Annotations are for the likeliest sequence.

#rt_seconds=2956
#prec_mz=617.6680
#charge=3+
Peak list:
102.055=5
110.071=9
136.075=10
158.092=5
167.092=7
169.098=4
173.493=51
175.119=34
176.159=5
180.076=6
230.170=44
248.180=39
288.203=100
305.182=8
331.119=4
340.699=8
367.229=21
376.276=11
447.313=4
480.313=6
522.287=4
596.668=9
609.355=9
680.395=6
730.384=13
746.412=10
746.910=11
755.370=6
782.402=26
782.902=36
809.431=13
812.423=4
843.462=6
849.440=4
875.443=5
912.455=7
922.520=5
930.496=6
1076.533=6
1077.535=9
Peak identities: Imm-E = 102.06 | Imm-H = 110.07 | y1-NH3 = 158.09 | y1 = 175.12 | whole tag = 230.17 | y2 = 288.20 | b3++ = 305.18 | b4++ = 340.70 | b1 = 367.23 | b2 = 480.31 | b3 = 609.36 | b4 = 680.40 | b12++ = 782.40 | b12++ iso1 = 782.90 | b5 = 809.43 | y8-NH3 = 912.46 | b6 = 922.52
Likeliest peptide: (tmt)-HLEAELGSERPDLR
Confidence: near certain
Elemental formula: C76[13C]4H132N23[15N]O26; Share of listed intensity explained: 59%; Backbone bonds with an ion: 8 of 13; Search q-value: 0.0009; Neutral mass: 1849.982 Da

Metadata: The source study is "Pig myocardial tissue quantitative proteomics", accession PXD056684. The analysed material came from Sus scrofa domesticus. Recorded for this sample: strain: Large White; material: myocardial tissue. Cleaved with trypsin. The fragmentation method was HCD, and the measurements were made on Orbitrap Fusion.